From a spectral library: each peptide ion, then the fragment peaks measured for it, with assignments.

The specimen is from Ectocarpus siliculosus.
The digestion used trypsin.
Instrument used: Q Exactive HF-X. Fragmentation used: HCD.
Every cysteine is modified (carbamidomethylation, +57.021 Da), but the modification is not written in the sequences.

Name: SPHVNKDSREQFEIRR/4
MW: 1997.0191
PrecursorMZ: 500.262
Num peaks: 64
147.113 47
157.097 76 a2
159.076 37
175.119 176 y1
183.077 94
184.170 29
185.092 50 b2
200.103 115
200.140 49
209.140 81 int(HV-CO)
210.025 39
215.305 46
222.656 222 y3(2+)
235.120 42 int(PH)
237.135 91 int(HV)
287.173 33
302.272 30
304.141 86 b3-H2O
322.151 54 b3
354.179 47
357.698 62
379.699 27
401.880 27
407.555 999 y9(3+)
421.745 137
437.214 45
445.898 32 y10(3+)
449.987 34
450.237 46
450.700 33
454.241 349 y14(4+)
454.491 350 y14(4+) 13C
455.692 44
478.504 100 y15(4+)
478.756 107 y15(4+) 13C
482.696 94
489.271 40
491.767 37
495.763 54 prec-H2O(4+)
496.010 58 prec-NH3(4+)
520.936 35
526.610 163 y12(3+)
552.243 42
553.962 39
559.633 264 y13(3+)
576.290 53
594.300 85
599.642 42
605.319 186 y14(3+)
610.827 35 y9(2+)
611.331 45 y9(2+) 13C
617.335 35
630.324 27
653.288 114
686.329 27
714.389 601
736.325 113
760.375 43 b7-H2O
777.352 28
778.377 80 b7
780.899 30 y12-NH3(2+)
789.411 59 y12(2+)
800.321 182
839.447 27
Confidence in the match: 99%

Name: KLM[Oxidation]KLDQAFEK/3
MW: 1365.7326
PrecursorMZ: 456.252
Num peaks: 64
101.072 45 imm(Q)
101.108 69 a1
102.056 82 imm(E)
102.092 177
106.087 412
110.072 93
120.081 210 imm(F)
123.117 50
129.103 652 y1-H2O
130.087 190 y1-NH3
131.082 34
136.076 99
147.113 248 y1
175.119 106
177.103 54
178.053 96
180.102 40
188.071 58
192.015 32
197.165 38
200.140 83
205.098 49
210.025 53
215.265 66
226.155 82
237.134 34
240.135 42
244.166 999
252.036 44
258.144 58 y2-H2O
276.156 49 y2
277.119 32
278.089 87
302.274 37
334.728 52
338.974 35
354.951 40
373.217 38 b6(2+)
380.947 42
389.222 36 b3
423.226 68 y3
429.244 74
434.917 32 prec-CH4SO(3+)
435.253 39 prec-CH4SO(3+) 13C
450.578 90 prec-NH3(3+)
494.264 70 y4
506.325 45
524.284 35
531.278 93
532.297 35
561.843 39
563.283 56 y9(2+)
570.352 50
583.285 42
587.828 59 y10-CH4SO(2+)
588.323 36
602.324 36
605.294 42 y5-NH3
619.822 55 y10(2+)
622.321 41 y5
674.446 32
728.431 148
737.346 76 y6
850.428 45 y7
Confidence in the match: 99%

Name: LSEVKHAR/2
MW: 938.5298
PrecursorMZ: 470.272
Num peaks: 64
70.066 146
75.929 42
84.082 121 imm(K-NH3)
86.097 204 imm(L/I)
87.056 37
102.055 82 imm(E)
110.072 76 imm(H)
112.087 78 imm(R-NH3)
129.103 247
131.082 121
136.076 68
141.066 105
147.113 63
155.081 42
155.117 51
158.093 290 y1-NH3
159.077 125
169.062 44
173.092 42
173.129 61 a2
175.120 196 y1
183.113 50 b2-H2O
186.088 788
193.097 70
198.088 76
201.123 71 b2
215.209 122
215.235 52
225.098 41
229.130 47 y2-NH3
232.141 65
239.115 57
240.098 209
257.124 305
302.256 48
302.297 48
305.693 62 y5(2+)
312.155 46 b3-H2O
330.167 41 b3
342.197 674
347.189 45
355.698 84
361.209 78 y6-H2O(2+)
369.203 45
370.718 46
377.715 297
383.215 129 y3
400.267 83
413.732 257 y7(2+)
418.226 68
437.680 65
438.187 66
442.276 61
453.186 56
461.254 74
461.748 77
511.308 117 y4
586.329 113
610.376 90 y5
681.832 97
683.385 999
739.418 54 y6
754.419 93
826.463 39 y7
Confidence in the match: 99%

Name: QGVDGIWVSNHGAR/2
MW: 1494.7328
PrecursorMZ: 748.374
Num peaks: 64
110.072 45 imm(H)
120.081 51
129.103 196
130.087 67
136.076 107
143.082 221
147.113 143
175.119 135 y1
186.088 96 b2
191.085 262
199.108 185
210.026 49
216.542 46
218.150 331
219.080 76
227.103 313
240.136 66
268.129 77 b3-NH3
284.126 95
285.156 107 b3
303.179 64 y3
333.180 50
347.195 49
367.165 58
382.173 98 b4-H2O
385.175 56
440.180 174 b5-NH3
440.238 47 y4
463.736 61 y8(2+)
507.258 64
525.270 62
533.304 109
534.308 236
553.261 76 b6-NH3
554.281 62 y5
630.303 192
634.345 58
639.307 999
641.312 296 y6
676.293 55
683.847 77
712.417 115
715.846 113
730.860 51
731.365 74
739.368 246 prec-H2O(2+)
739.867 314 prec-NH3(2+)
740.374 350 y7
794.373 199
889.442 49
893.440 153
918.424 71
926.460 451 y8
994.489 67
1003.968 47
1039.543 60 y9
1051.509 333
1060.469 60
1096.564 114 y10
1097.581 69
1180.552 168
1211.591 124 y11
1212.575 88
1277.603 211
Confidence in the match: 99%

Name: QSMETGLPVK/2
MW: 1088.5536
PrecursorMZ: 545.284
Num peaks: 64
84.045 151 imm(E-H2O)
84.081 147 imm(K-NH3)
86.097 459 imm(L/I)
101.072 218 a1
102.055 129 imm(E)
104.053 533 imm(M)
120.081 190
126.055 50
129.066 45
129.103 406 y1-H2O
130.087 184 y1-NH3
133.044 58
136.076 318
143.118 60
147.113 471 y1
169.134 168 int(PV-CO)
170.092 79
171.077 134
175.119 325
188.103 116 a2
197.129 161 int(PV)
198.088 178 b2-H2O
199.073 70 b2-NH3
202.107 124
213.088 58
216.098 129 b2
233.096 40 int(ME-CO)
242.151 39
244.166 74
246.182 112 y2
261.090 153 int(ME)
286.188 43
289.097 47
312.101 154
330.112 170 b3-NH3
343.234 999 y3
346.152 110
374.251 335
416.299 62
425.208 42
456.318 39 y4
459.159 42 b4-NH3
510.304 38
513.341 237 y5
517.333 72
527.343 90
527.774 50
528.326 74
536.279 589 prec-H2O(2+)
573.309 65
574.312 68
599.211 69
614.387 350 y6
616.243 101 b6-H2O
617.234 46
701.335 48
725.421 115 y7-H2O
729.323 234 b7-H2O
736.375 51
737.374 75
743.430 215 y7
874.473 128 y8
961.504 81 y9
962.491 61
Confidence in the match: 99%